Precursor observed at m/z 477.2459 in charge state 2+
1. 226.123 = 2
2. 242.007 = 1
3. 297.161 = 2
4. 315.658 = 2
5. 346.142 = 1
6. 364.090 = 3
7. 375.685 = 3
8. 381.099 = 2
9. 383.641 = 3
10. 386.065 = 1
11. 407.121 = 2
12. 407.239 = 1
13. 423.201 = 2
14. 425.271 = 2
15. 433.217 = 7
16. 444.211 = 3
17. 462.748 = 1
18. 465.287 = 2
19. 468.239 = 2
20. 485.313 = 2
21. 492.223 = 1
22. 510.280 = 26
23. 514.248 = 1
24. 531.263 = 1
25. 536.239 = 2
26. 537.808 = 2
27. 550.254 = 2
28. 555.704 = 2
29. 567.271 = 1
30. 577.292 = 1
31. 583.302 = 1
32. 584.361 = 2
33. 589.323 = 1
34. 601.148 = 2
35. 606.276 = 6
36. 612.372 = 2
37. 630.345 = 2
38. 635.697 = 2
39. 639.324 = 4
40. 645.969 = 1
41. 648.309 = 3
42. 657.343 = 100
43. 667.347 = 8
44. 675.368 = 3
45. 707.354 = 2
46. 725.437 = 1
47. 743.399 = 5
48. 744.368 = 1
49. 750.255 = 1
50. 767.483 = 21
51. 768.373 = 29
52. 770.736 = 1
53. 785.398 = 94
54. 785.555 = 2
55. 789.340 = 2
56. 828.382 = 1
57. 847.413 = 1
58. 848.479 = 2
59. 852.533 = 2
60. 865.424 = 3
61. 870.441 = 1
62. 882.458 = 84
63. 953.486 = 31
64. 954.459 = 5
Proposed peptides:
1. APQFSFTR - fairly high
Modified residues: none
Calculated monoisotopic mass: 952.4767 Da
Precursor error: +0.6 ppm
Matched intensity: 63%
Bonds covered: 4 of 7
Neutral mass: 952.477 Da
Order not fixed by the main ion series: F4-S5, F6-R8
Explained peaks:
mz,ion
226.123,internal PQ
297.161,b3
433.217,y7-17(2+)
531.263,b5
657.343,y5
768.373,y6-17
785.398,y6
865.424,y7-17
882.458,y7

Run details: Taxon: Phytophthora nicotianae. Conditions of this sample: material: zoospore flagella membrane fraction; time: zoospore stage; medium: V8 liquid medium, then 2% water agar for 7 days, zoospores released in water; extract: membrane-enriched (Mem-PER), SDS-PAGE gel band in-gel tryptic digest. Digestion of the proteins employed trypsin. Spectrometer: timsTOF Pro.